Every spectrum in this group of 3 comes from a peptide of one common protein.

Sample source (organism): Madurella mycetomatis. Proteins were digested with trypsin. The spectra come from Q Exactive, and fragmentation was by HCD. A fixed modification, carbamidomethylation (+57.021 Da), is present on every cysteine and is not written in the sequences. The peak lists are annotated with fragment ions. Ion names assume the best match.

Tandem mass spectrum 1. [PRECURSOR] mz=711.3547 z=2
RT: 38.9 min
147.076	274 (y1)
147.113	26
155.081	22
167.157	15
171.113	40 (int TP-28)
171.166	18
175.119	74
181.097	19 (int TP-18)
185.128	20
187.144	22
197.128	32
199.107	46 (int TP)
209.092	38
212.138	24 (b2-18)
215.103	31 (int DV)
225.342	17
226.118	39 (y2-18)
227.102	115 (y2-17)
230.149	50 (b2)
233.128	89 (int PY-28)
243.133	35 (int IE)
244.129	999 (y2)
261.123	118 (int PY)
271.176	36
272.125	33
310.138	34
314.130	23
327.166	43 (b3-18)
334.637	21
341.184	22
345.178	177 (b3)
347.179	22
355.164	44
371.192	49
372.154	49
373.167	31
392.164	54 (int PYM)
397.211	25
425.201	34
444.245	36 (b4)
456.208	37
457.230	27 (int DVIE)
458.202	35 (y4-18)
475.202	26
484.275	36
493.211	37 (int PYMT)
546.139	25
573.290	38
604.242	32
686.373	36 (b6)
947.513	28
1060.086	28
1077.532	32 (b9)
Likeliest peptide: TKDVIEPYMTPQ
Confidence in the match: 99%

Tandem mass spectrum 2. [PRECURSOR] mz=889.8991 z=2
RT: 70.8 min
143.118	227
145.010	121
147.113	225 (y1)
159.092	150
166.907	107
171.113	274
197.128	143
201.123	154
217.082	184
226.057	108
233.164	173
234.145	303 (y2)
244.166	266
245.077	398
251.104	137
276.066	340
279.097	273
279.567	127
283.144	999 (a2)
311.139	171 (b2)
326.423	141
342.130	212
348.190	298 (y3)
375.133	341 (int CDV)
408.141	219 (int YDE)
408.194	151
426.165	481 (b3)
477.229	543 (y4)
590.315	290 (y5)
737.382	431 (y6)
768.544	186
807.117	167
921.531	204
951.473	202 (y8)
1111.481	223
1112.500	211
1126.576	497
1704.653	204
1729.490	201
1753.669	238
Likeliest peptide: FYDELCDVFIENSK
Confidence in the match: 99%

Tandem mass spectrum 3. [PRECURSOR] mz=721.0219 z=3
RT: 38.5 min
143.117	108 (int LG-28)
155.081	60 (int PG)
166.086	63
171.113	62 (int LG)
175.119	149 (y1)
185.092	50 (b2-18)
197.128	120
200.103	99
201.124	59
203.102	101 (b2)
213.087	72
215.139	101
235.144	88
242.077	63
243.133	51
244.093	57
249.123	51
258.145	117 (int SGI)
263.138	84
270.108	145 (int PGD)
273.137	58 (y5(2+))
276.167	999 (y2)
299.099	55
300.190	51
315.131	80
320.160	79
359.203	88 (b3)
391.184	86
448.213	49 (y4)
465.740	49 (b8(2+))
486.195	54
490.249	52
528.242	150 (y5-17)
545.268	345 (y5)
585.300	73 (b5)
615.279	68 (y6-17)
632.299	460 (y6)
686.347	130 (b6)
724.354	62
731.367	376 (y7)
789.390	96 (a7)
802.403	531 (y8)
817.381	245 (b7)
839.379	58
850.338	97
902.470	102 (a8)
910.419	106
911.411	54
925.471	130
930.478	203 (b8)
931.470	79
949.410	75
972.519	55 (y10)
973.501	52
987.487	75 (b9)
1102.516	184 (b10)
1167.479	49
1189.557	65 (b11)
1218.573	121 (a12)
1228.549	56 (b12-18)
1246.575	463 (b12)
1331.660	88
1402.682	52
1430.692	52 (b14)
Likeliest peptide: TTRPETMLGDSGIAVSPGDTR
Confidence in the match: 99%

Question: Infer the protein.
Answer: Valine--tRNA ligase, mitochondrial (MMYC01_200826, A0A175WFP5).

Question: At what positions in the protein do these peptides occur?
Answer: TTRPETMLGDSGIAVSPGDTR (318-338), TKDVIEPYMTPQ (450-461), FYDELCDVFIENSK (797-810).

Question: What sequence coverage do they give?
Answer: Coverage: 47 of 1054 residues, 4%.